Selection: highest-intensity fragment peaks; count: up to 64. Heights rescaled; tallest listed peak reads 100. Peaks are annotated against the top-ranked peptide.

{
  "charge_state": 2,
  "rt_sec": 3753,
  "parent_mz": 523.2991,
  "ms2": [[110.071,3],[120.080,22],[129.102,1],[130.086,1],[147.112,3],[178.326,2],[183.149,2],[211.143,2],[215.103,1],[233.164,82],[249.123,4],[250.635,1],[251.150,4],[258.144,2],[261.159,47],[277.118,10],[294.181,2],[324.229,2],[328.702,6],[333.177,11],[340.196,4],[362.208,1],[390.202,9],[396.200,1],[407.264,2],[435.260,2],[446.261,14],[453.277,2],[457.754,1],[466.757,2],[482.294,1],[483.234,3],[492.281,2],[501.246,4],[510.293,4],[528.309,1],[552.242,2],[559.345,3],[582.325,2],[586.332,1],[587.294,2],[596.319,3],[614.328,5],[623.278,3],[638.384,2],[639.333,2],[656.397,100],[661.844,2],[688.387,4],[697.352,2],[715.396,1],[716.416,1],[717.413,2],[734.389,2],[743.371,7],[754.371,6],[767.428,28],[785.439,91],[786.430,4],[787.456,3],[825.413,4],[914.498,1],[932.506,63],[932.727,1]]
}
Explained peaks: 120.080 (imm(F)) | 129.102 (y1-H2O) | 130.086 (y1-NH3) | 147.112 (y1) | 183.149 (internal PI-CO) | 211.143 (internal PI) | 233.164 (a2) | 249.123 (internal FE-CO) | 258.144 (y2-H2O) | 261.159 (b2) | 277.118 (internal FE) | 324.229 (internal PIL) | 328.702 (y6 2+) | 333.177 (y3) | 362.208 (a3) | 390.202 (b3) | 446.261 (y4) | 457.754 (y8-H2O 2+) | 466.757 (y8 2+) | 510.293 (internal PILGE) | 559.345 (y5) | 582.325 (b5-H2O) | 638.384 (y6-H2O) | 656.397 (y6) | 767.428 (y7-H2O) | 785.439 (y7) | 914.498 (y8-H2O) | 932.506 (y8)
Proposed peptide: IFEPILGEK
How sure: confident
Alternatives: none close
Modifications: none; Elemental formula: C50H80N10O14; Bond coverage: 7 of 8; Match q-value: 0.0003; Residues whose order the peaks leave open: G7-E8

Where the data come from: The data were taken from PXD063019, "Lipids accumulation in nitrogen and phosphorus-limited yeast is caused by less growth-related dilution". The study's record names Yarrowia lipolytica and Rhodotorula toruloides. Sample conditions: strain: IFO0880; material: cells; method: label-free data-dependent acquisition, Orbitrap Fusion Lumos. The digesting enzyme was trypsin. For these spectra the fragmentation method was HCD.